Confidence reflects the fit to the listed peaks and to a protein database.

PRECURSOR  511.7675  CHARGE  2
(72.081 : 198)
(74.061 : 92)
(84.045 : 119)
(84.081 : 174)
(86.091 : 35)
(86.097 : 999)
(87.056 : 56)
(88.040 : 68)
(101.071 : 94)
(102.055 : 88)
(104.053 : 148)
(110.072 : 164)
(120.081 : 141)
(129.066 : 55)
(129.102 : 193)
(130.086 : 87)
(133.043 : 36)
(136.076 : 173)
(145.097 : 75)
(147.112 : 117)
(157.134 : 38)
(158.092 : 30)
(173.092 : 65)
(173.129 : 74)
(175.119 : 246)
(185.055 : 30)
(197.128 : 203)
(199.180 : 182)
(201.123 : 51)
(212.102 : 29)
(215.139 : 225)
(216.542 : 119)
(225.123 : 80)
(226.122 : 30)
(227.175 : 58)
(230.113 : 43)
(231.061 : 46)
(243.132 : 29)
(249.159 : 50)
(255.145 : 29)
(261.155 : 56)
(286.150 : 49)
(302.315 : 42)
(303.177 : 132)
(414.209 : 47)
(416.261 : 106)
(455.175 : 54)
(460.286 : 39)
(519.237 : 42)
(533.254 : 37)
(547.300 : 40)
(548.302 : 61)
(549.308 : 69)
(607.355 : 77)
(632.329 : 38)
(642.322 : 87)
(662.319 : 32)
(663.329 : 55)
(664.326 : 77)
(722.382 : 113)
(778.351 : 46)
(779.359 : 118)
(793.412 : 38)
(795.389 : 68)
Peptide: GATADFATLR
Conf.: high, 99%
Modified residues: none; Chemical formula: C44H71N13O15; Intensity explained: 33%; Backbone bonds with an ion: 6 of 9; Observed mass: 1021.520 Da; Order taken from the database: G1-A2, A7-L9
Peaks accounted for: 86.097 [Imm-L/I], 175.119 [y1], 120.081 [Imm-F], 722.382 [y6], 101.071 [a2], 74.061 [Imm-T], 607.355 [y5], 88.040 [Imm-D], 129.066 [b2], 230.113 [b3], 460.286 [y4], 793.412 [y7], 158.092 [y1-NH3], 212.102 [b3-H2O]

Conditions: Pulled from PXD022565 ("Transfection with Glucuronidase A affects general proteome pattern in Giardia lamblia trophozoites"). Source organism: Giardia duodenalis assemblage B. Recorded for this sample: strain: WBC6; material: trophozoites; genotype: wild type (untransfected); medium: modified TYI-S-33. Digested with trypsin. Measured on Q Exactive HF (HCD).